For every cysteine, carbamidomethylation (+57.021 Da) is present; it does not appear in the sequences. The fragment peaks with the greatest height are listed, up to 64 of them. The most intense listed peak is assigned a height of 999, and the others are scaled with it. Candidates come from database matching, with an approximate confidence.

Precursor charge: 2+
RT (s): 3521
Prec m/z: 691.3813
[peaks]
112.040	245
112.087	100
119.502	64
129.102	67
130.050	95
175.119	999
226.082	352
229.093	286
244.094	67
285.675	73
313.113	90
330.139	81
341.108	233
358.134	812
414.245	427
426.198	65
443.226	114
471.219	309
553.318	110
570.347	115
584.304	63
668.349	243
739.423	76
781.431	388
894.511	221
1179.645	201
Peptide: (ac)-SNNLLLDRPAAR (prob. 99%)
Modified residues: acetylation on the N-terminus
Elemental formula: C58H100N20O19
Theoretical neutral mass: 1380.7474 Da
Error: +0.5 ppm
Matched intensity: 85%
Backbone bonds with an ion: 8 of 11
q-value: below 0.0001
Precursor neutral mass: 1380.748 Da
Peak labels:
mz,ion
175.119,y1
358.134,b3
414.245,y4
781.431,y7-NH3
226.082,b2-H2O
471.219,b4
229.093,int NN
668.349,y6-NH3
341.108,b3-NH3
894.511,y8-NH3
570.347,y5
443.226,a4
553.318,y5-NH3
112.087,immonium R-NH3
130.050,b1
330.139,a3
244.094,b2
584.304,b5

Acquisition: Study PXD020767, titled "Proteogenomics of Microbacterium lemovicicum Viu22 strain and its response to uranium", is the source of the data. Sampled organism(s): Microbacterium sp. LEw-1055. The sample: strain: Viu22. Proteins were subjected to digestion with trypsin. What were the spectra measured on? Q Exactive HF.